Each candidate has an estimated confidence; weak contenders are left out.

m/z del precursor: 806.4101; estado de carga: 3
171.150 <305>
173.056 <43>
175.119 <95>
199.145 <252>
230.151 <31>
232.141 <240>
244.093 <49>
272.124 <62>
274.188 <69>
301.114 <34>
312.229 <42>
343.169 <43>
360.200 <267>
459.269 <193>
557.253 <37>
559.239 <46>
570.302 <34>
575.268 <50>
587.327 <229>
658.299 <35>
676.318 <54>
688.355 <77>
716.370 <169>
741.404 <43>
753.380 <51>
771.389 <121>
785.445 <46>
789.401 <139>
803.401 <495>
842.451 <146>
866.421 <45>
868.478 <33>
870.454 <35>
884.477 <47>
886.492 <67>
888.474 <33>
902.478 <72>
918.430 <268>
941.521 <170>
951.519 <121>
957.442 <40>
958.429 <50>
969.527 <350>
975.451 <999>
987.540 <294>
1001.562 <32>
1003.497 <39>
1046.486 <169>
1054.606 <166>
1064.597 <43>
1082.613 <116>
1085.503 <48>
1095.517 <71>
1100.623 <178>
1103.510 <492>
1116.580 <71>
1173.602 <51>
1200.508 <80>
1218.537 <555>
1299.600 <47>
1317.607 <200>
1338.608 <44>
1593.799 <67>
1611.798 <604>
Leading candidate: VVITKDETTIVDGAGDSEQVQGR
Match probability: 0.99
Competing matches: none in contention
PTMs: none; Chemical formula: C100H169N29O40; Share of listed intensity explained: 71%; Backbone bonds with an ion: 18 of 22; Order taken from the database: T4-E7
Peak labels: a2 171.15, DG internal 173.06, y1 175.12, b2 199.15, TK internal 230.15, y2 232.14, DGA internal 244.09, VDG internal 272.12, DGAG internal 301.11, b3 312.23, y3 360.20, y4 459.27, y5-NH3 570.30, y5 587.33, y6 716.37, b15-H2O++ 741.40, b7 785.45, y7 803.40, b8-H2O 868.48, b8 886.49, y8 918.43, y9-H2O 957.44, y9-NH3 958.43, b9-H2O 969.53, y9 975.45, b9 987.54, y10 1046.49, b10-H2O 1082.61, y11-H2O 1085.50, b10 1100.62, y11 1103.51, y12 1218.54, y13-H2O 1299.60, y13 1317.61

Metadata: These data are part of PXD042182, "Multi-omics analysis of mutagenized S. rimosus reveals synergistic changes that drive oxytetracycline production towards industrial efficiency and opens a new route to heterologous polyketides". The sample was taken from Streptomyces rimosus subsp. rimosus. Conditions of this sample: material: cells. Proteins were proteolysed with trypsin. Instrument used: Q Exactive HF. The software merged each recognised isotope cluster into one peak at charge 1.